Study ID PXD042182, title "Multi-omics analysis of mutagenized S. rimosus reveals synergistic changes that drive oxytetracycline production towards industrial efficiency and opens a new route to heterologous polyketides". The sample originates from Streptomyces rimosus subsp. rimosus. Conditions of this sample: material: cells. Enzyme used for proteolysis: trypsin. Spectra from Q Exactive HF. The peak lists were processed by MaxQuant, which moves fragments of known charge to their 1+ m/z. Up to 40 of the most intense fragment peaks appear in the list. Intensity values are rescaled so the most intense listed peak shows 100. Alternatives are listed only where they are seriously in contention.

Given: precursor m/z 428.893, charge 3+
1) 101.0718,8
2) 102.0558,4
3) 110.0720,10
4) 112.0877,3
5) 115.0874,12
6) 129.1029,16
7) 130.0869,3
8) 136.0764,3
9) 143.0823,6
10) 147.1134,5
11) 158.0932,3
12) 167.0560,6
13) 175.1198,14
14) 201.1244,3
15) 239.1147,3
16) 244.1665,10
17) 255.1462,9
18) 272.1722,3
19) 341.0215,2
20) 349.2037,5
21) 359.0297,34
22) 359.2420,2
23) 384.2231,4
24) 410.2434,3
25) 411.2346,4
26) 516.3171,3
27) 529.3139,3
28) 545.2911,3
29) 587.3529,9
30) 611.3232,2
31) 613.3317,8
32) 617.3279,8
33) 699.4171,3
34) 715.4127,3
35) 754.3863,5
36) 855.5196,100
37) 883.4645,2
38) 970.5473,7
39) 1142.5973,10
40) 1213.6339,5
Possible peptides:
- AAGDDRPVLTNR	0.99
Mods: none
Chemical formula: C52H89N19O19
Share of listed intensity explained: 47%
Bonds covered: 6 of 11
Protein's organism: Streptomyces rimosus
Residues the ladder does not order: G3-D4, P7-N11
Ions assigned:
immonium R-NH3 112.0877
a2 115.0874
b2 143.0823
y1-NH3 158.0932
y1 175.1198
y6 699.4171
y7 855.5196
y8 970.5473
y10 1142.5973
y11 1213.6339